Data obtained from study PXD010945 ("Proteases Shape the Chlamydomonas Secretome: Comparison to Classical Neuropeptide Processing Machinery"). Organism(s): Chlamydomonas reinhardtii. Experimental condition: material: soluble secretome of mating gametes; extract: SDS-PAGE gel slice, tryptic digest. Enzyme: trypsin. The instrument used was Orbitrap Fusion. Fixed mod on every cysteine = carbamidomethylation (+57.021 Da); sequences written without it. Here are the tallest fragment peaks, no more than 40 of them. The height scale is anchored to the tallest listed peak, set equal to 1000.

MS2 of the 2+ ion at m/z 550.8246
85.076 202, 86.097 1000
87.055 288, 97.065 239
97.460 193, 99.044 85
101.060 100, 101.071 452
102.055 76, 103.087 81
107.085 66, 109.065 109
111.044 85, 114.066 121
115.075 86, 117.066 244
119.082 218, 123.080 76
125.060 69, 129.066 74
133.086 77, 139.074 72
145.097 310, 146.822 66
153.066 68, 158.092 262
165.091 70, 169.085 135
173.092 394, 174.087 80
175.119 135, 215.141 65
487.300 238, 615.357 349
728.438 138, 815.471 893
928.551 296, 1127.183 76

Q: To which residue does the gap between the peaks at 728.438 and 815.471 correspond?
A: The residue matching the gap of 87.033 is serine (S), residue mass 87.032.

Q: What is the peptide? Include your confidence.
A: TAISLQLAQR - 99%

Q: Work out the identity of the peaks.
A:
175.12  y1
487.30  y4
615.36  y5
728.44  y6
815.47  y7
928.55  y8
173.09  b2
158.09  y1-NH3
145.10  a2
86.10  L/I immonium
101.07  Q immonium

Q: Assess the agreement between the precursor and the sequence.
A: m/z calculated: 550.8248. Resulting error: -0.3 ppm.

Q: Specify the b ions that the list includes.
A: b2.